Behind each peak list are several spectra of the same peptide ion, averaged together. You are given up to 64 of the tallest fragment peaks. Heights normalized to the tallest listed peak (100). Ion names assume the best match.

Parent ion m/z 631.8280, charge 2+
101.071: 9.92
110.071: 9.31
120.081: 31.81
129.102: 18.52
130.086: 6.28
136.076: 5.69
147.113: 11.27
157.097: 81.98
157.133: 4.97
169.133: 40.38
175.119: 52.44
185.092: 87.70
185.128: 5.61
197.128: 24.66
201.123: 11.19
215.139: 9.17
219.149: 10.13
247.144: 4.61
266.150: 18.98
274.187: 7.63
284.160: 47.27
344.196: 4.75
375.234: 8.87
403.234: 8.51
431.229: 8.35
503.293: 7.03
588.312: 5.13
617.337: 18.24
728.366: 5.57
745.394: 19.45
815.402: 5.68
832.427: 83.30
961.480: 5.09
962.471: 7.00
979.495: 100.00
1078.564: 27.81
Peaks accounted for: 175.119 (y1); 274.187 (y2); 375.234 (y3); 503.293 (y4); 617.337 (y5); 745.394 (y6); 832.427 (y7); 979.495 (y8); 1078.564 (y9); 588.312 (y10 2+); 185.092 (b2); 284.160 (b3); 431.229 (b4); 728.366 (y6-NH3); 815.402 (y7-NH3); 961.480 (y8-H2O); 962.471 (y8-NH3); 266.150 (b3-H2O); 157.097 (a2); 403.234 (a4); 169.133 (internal PV-CO); 197.128 (internal PV); 201.123 (internal TV); 219.149 (internal VF-CO); 247.144 (internal VF); 344.196 (internal PVF); 101.071 (immonium Q); 120.081 (immonium F)
Proposed peptide: SPVFSQNQTVR [0.99]
Chemical formula: C54H87N17O18
Theoretical neutral mass: 1261.6415 Da
Explained intensity: 91%
Order taken from the database: none

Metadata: Derived from Escherichia coli. Frag. method: HCD.